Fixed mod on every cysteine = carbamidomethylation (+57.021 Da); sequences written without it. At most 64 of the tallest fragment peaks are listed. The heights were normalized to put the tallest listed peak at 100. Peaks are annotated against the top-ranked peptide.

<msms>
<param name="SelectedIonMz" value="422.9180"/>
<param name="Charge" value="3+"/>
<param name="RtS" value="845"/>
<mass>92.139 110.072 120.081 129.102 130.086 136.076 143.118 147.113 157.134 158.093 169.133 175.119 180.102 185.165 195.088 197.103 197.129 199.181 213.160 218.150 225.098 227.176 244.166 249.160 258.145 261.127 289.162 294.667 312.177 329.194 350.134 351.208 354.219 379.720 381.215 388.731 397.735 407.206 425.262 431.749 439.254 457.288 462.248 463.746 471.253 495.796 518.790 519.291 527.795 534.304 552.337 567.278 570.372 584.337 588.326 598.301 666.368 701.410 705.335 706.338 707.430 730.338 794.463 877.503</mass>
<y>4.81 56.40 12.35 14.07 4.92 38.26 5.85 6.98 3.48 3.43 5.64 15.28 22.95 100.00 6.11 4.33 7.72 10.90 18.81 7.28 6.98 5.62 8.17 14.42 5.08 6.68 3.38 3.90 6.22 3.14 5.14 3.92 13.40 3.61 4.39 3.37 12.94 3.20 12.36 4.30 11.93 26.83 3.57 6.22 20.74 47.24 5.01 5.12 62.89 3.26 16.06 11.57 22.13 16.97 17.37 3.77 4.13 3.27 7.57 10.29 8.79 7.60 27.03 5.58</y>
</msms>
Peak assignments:
ion	m/z
y1	147.113
y2	244.166
y4	457.288
y5	570.372
y6	707.430
y6++	354.219
y7	794.463
y7++	397.735
y8++	471.253
y9++	527.795
y10++	584.337
b2	213.160
y1-H2O	129.102
y1-NH3	130.086
y7-H2O++	388.731
y8-CH4SO	877.503
y8-CH4SO++	439.254
y8-H2O++	462.248
y9-CH4SO++	495.796
y9-H2O++	518.790
y10-CH4SO++	552.337
a2	185.165
internal SH-CO	197.103
internal IL-CO	199.181
internal SH	225.098
internal IL	227.176
internal LM[Oxidation]	261.127
imm H	110.072
y9-H2O++ isotope	519.291
Peptide call: VILM[Oxidation]SHLGRPK
Probability: 99%
Alternative assignments: none in contention
Modified residues: oxidation on M4
Precursor error: +3.4 ppm
Matched intensity: 66%
Backbone bonds with an ion: 9 of 10
From protein: Phosphoglycerate kinase (pgk, A0A1H3A1R9)
Protein's organism: Tepidimicrobium xylanilyticum
Order not shown by the fragments: G8-R9

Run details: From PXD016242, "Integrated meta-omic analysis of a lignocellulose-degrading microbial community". Cells separated from substrate by centrifugation, bead-beating lysis, SDS-PAGE with each lane cut into 16 slices, in-gel trypsin digestion, C18 desalting; nanoLC-MS/MS on Q Exactive, 90 min gradient, data-dependent top-10, label-free quantification. The sample: organism: SEM1b microbial consortium (Ruminiclostridium thermocellum, Coprothermobacter proteolyticus, Methanothermobacter thermautotrophicus and others); material: cells from culture; medium: spruce cellulose medium; time: 38 h. Proteins were cut into peptides with trypsin. Spectra from Q Exactive, fragmentation method HCD.